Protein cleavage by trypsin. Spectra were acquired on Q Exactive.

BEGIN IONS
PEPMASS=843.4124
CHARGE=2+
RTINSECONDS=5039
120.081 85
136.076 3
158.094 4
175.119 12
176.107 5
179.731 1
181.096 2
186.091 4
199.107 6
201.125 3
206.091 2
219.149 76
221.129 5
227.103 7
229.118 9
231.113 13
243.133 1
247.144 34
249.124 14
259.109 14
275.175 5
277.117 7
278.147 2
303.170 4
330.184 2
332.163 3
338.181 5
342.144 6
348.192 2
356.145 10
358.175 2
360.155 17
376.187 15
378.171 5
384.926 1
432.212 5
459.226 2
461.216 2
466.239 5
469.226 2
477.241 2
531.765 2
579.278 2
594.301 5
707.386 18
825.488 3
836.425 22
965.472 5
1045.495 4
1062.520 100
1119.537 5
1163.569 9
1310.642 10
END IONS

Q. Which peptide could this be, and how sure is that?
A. FVEFTPEELQQYR
Certainty: 99%

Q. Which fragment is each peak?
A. 120.081 = immonium F | 136.076 = immonium Y | 158.094 = y1-NH3 | 175.119 = y1 | 181.096 = internal TP-H2O | 199.107 = internal TP | 201.125 = internal VE-CO | 219.149 = a2 | 221.129 = internal FT-CO | 227.103 = internal PE | 229.118 = internal VE | 231.113 = internal FT-H2O | 243.133 = internal EL | 247.144 = b2 | 249.124 = internal FT | 259.109 = internal EF-H2O | 277.117 = internal EF | 338.181 = y2 | 348.192 = a3 | 356.145 = internal PEE | 358.175 = b3-H2O | 376.187 = b3 | 466.239 = y3 | 469.226 = internal PEEL | 531.765 = y8++ | 594.301 = y4 | 707.386 = y5 | 836.425 = y6 | 965.472 = y7 | 1045.495 = y8-NH3 | 1062.520 = y8 | 1163.569 = y9 | 1310.642 = y10

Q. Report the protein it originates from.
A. Iron-sulfur cluster carrier protein (BG04_2446, A0A0B6AK71), residues 78 to 90.